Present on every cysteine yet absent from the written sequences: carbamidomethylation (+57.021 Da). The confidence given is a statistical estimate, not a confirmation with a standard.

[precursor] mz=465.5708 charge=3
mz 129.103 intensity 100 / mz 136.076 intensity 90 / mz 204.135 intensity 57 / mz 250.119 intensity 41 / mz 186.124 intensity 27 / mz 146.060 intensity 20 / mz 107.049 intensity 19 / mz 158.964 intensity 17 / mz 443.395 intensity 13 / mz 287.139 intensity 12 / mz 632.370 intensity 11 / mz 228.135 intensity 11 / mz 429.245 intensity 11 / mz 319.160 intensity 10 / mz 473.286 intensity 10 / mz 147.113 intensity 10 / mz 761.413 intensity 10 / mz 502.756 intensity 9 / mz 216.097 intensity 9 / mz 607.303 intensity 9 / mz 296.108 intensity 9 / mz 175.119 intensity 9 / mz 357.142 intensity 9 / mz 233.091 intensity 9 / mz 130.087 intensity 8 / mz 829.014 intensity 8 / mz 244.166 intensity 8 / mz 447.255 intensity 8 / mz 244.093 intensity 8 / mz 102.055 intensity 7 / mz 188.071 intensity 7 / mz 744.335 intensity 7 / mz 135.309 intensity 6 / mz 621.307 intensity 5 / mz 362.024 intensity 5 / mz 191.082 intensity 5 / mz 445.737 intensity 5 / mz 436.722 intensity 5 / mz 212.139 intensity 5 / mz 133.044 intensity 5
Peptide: NYLNEEGKKDGK (prob. 0.98)
PTMs: none | Precursor mass error: +4.9 ppm | Neutral mass: 1393.691 Da | Stretches of unproven order: N1-L3, G7-K8
Peak identities: 147.113: y1 +K | 204.135: y2 +G | 319.160: y3 +D | 447.255: y4 +K | 632.370: y6 +GK | 761.413: y7 +E | 445.737: y8²⁺ +E | 502.756: y9²⁺ +N | 129.103: y1-H2O | 130.087: y1-NH3 | 186.124: y2-H2O | 429.245: y4-H2O | 436.722: y8-H2O²⁺ | 250.119: a2 | 216.097: int NE-CO | 228.135: int LN | 244.093: int NE | 102.055: immonium E | 136.076: immonium Y

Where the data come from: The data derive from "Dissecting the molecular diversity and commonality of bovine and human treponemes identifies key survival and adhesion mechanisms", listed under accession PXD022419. Sample details: material: cell pellet. Cleaved with trypsin. MS/MS acquired on Q Exactive.